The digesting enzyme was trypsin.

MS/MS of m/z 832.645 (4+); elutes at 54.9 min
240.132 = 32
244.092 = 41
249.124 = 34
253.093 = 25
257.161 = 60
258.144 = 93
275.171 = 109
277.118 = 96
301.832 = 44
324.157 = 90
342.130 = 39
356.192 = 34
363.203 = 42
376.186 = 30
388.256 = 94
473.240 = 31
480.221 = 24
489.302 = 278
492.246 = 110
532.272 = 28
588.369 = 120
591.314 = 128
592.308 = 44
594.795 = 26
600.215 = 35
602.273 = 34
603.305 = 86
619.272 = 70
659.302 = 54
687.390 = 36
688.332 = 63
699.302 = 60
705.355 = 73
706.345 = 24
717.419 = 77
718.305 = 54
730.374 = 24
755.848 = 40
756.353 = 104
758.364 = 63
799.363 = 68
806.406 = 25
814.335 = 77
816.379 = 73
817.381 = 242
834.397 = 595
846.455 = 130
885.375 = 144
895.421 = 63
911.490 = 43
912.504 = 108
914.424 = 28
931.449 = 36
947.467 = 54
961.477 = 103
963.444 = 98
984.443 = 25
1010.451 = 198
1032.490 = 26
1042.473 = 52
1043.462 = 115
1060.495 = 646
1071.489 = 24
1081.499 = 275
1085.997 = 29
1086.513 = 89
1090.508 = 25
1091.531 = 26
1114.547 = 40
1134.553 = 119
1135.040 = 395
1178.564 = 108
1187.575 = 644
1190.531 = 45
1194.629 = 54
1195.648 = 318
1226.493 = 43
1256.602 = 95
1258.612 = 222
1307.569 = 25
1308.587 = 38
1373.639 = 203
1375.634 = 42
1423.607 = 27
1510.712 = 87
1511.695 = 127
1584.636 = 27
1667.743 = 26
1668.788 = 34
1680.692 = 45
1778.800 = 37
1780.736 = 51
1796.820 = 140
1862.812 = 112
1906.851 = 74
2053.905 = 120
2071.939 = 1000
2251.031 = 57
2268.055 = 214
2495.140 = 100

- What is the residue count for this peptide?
  It contains 29 residues.

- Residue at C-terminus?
  Lysine [K].

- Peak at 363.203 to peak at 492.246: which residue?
  Observed difference: 129.043. Matching residue: glutamate (E). Residue mass: 129.043.

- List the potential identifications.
  SKFEVNEPEPVFEEGVHDAPEDEEVTLQK - near certain, 99%

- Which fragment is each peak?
  275.171 (y2) | 388.256 (y3) | 489.302 (y4) | 588.369 (y5) | 717.419 (y6) | 846.455 (y7) | 961.477 (y8) | 1090.508 (y9) | 1187.575 (y10) | 1258.612 (y11) | 1373.639 (y12) | 1510.712 (y13) | 755.848 (y13(2+)) | 2071.939 (y18) | 1085.997 (y19(2+)) | 2268.055 (y20) | 363.203 (b3) | 492.246 (b4) | 591.314 (b5) | 705.355 (b6) | 834.397 (b7) | 931.449 (b8) | 1060.495 (b9) | 1256.602 (b11) | 257.161 (y2-H2O) | 258.144 (y2-NH3) | 1778.800 (y16-NH3) | 1906.851 (y17-H2O) | 2053.905 (y18-H2O) | 2251.031 (y20-NH3) | 1190.531 (y21-NH3(2+)) | 688.332 (b6-NH3) | 816.379 (b7-H2O) | 817.381 (b7-NH3) | 914.424 (b8-NH3) | 1042.473 (b9-H2O) | 1043.462 (b9-NH3) | 758.364 (b13-NH3(2+)) | 806.406 (a7) | 244.092 (int. NE) | 249.124 (int. FE-CO) | 253.093 (int. HD) | 277.118 (int. FE) | 324.157 (int. PEP) | 342.130 (int. PED) | 376.186 (int. FEV) | 473.240 (int. EPVF) | 600.215 (int. PEDEE) | 659.302 (int. PVFEEG)

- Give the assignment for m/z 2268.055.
  The peak at m/z 2268.055 comes from y20, that is, the last 20 residues (PVFEEGVHDAPEDEEVTLQK), charge 1+.

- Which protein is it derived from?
  Hyaluronan/mRNA-binding protein domain-containing protein (SMACR_05573, A0A8S8ZAA4), residues 90 to 118.

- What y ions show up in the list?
  y2, y3, y4, y5, y6, y7, y8, y9, y10, y11, y12, y13, y18, y19 and y20.